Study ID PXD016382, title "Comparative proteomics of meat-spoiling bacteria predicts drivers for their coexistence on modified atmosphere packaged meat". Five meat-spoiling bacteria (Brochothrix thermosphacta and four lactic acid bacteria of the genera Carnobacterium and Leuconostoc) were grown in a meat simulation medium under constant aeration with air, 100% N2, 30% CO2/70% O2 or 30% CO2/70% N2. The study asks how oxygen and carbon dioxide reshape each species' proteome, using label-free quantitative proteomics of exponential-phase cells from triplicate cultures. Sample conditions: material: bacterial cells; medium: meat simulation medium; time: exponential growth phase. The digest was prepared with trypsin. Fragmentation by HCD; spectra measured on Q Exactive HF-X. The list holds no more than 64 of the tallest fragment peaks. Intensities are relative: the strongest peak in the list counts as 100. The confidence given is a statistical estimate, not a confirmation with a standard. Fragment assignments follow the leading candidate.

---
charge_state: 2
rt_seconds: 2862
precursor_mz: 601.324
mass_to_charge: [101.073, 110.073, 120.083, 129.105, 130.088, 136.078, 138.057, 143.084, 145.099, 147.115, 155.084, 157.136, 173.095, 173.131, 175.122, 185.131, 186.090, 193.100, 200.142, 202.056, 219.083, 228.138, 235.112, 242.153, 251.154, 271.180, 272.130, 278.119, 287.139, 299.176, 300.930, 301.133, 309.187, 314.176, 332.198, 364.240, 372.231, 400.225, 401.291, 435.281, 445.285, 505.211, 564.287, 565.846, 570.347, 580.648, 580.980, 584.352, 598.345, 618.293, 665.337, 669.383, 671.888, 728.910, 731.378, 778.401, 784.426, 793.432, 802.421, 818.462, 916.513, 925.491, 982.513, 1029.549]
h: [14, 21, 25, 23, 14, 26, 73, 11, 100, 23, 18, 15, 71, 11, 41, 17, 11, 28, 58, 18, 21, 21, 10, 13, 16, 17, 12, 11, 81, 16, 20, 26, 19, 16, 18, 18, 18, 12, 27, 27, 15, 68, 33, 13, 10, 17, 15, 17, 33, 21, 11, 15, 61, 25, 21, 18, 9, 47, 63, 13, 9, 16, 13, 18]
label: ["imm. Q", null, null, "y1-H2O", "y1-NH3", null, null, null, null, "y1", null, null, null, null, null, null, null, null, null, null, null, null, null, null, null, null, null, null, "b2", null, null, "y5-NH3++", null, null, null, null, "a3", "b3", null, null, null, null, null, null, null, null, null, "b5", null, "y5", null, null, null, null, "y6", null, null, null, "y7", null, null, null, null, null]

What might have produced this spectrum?
(+42.01)-MIIALNDNQK
ID confidence: very high, 98%

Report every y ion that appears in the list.
y1, y5, y6 and y7.